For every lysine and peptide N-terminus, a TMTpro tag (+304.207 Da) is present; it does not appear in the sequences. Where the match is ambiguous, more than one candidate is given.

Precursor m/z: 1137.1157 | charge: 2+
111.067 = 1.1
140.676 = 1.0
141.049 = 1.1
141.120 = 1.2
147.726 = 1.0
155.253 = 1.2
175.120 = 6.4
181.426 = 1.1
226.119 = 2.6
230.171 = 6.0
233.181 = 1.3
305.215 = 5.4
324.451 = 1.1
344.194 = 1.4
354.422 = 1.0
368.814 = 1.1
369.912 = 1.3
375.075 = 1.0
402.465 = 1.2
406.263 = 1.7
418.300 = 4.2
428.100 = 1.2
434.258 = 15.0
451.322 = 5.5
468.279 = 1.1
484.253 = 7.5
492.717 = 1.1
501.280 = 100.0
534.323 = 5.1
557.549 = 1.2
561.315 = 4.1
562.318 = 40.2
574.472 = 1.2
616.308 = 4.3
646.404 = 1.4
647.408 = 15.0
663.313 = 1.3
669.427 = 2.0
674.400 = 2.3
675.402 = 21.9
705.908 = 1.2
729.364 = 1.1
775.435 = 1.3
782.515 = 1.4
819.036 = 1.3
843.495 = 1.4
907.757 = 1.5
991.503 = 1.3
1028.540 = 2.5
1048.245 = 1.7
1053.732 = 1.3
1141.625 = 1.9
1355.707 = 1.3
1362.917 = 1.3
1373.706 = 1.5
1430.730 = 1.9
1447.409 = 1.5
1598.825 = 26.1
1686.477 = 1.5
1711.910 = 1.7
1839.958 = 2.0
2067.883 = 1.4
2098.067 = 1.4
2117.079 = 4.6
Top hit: EQIPAGTMLLAVEDPQTR (99%)
PTMs: only the fixed ones
Theoretical neutral mass: 2272.2058 Da
Error: +4.9 ppm
Matched intensity: 78%
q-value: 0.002
Organism: Mus musculus
Precursor neutral mass: 2272.217 Da
Peaks accounted for:
  175.120 y1
  226.119 internal-PQ
  305.215 intact tag
  406.263 a1
  434.258 b1
  484.253 y4-17
  501.280 y4
  534.323 a2
  562.318 b2
  616.308 y5
  647.408 a3
  675.402 b3
  843.495 b5
  1028.540 y9
  1141.625 y10
  1355.707 y12-18
  1373.706 y12
  1430.730 y13
  1598.825 y15
  1711.910 y16
  1839.958 y17

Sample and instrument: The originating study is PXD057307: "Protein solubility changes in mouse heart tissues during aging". The sample under study is from Mus musculus. Recorded for this sample: material: heart tissue; fraction: 31. The protease here was trypsin. Data were collected with HCD fragmentation on Q Exactive HF.